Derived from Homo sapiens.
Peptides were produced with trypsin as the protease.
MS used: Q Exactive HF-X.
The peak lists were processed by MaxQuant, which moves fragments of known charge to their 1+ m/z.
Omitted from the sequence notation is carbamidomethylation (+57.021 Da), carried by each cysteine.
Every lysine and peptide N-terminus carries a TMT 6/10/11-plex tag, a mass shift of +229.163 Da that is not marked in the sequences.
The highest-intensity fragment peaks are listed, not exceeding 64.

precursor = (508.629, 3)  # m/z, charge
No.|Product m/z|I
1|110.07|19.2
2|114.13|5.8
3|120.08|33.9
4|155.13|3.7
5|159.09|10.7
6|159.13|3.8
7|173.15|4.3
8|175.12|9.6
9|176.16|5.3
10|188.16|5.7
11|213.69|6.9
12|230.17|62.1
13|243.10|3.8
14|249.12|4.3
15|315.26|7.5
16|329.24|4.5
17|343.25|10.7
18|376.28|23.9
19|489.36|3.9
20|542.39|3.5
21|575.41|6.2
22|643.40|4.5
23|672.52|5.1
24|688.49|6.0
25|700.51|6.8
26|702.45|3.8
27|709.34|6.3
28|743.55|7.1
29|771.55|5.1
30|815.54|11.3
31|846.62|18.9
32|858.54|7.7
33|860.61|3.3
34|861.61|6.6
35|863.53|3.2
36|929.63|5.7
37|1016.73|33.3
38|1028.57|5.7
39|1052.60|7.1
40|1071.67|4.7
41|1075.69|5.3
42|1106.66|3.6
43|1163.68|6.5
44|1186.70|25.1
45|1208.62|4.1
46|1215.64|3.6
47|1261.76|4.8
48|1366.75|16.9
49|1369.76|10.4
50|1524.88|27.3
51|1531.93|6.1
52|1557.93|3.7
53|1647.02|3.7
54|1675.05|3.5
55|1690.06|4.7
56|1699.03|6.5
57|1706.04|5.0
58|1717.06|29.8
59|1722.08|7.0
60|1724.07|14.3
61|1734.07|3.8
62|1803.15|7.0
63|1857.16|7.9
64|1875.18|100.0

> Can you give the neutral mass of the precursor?
1522.865 Da, i.e. (m/z − 1.00728) × 3.

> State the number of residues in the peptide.
A total of 9 residues.

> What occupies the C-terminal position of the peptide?
Arginine, written R.

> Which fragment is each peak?
ion	m/z
F immonium	120.08
W immonium	159.09
y1	175.12
cleaved tag	230.17
a1	315.26
b1	343.25
a2	672.52
b2	700.51
y6	709.34
b3	815.54
b6	1106.66
b7	1163.68

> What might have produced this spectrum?
LKDFSGGWR, confident, 98%